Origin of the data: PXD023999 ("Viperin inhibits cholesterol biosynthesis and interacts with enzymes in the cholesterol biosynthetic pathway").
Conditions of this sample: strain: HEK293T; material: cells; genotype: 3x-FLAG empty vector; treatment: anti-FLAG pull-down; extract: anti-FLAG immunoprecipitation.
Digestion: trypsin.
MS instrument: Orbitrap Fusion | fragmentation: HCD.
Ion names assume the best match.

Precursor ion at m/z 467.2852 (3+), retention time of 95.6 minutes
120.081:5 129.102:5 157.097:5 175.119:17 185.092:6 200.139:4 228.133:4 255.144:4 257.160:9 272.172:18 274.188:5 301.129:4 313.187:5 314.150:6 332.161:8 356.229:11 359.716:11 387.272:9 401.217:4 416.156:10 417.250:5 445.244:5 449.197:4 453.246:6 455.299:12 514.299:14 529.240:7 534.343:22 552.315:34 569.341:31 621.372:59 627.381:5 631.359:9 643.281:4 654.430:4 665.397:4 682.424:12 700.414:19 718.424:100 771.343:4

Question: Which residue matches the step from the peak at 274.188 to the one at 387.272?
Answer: Taking the difference yields 113.084, in agreement with leucine or isoleucine (L/I), residue mass 113.084.

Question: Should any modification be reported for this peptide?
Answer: No, nothing to report.

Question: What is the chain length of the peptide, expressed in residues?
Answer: 12 amino acid residues.

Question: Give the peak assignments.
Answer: {"y1": 175.12, "y2": 274.19, "y3": 387.27, "y4": 534.34, "y5": 621.37, "y6": 718.42, "y6 2+": 359.72, "b2": 257.16, "b3": 356.23, "b4": 455.30, "b5": 569.34, "b6": 682.42, "y6-H2O": 700.41, "y9-NH3 2+": 514.30, "b2-H2O 2+": 120.08, "b5-NH3": 552.32, "b6-NH3": 665.40, "a6": 654.43, "internal PS-CO": 157.10, "internal PS": 185.09, "internal QV-CO": 200.14, "internal QV": 228.13, "internal VVN": 313.19, "internal PSF-H2O": 314.15, "internal PSF": 332.16, "internal IPSF": 445.24}

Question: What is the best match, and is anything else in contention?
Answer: {"KQVVNIPSFIVR": "99%"}

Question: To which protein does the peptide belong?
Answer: Small ribosomal subunit protein uS4 (RPS9, P46781), residues 139 to 150.

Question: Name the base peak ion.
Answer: The ion y6 accounts for m/z 718.424: the last 6 residues (PSFIVR), charge 1+.

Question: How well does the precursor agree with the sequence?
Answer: The calculated m/z is 467.2855, so the error is -0.7 ppm.